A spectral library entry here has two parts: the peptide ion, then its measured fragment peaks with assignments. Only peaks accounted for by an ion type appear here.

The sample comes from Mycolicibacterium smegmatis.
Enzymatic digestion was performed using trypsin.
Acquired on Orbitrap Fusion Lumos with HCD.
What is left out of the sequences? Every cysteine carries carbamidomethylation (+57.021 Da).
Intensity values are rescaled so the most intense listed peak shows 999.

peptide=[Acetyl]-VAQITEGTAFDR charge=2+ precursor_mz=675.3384
896.406 / 999 y8
200.102 / 748 AQ internal
341.180 / 438 b3
666.318 / 436 y6
1009.490 / 333 y9
213.122 / 248 b2
795.359 / 220 y7
175.118 / 118 y1
454.265 / 96 b4
508.249 / 85 y4
313.185 / 79 a3
609.298 / 77 y5
437.213 / 72 y3
142.086 / 72 b1
560.274 / 70 y10-H2O²⁺
290.145 / 62 y2
537.301 / 60 b5-H2O
426.269 / 59 a4
215.138 / 54 IT internal
120.080 / 49 imm. F
777.349 / 43 y7-H2O
439.702 / 36 y8-H2O²⁺
Estimated confidence: near certain, 99%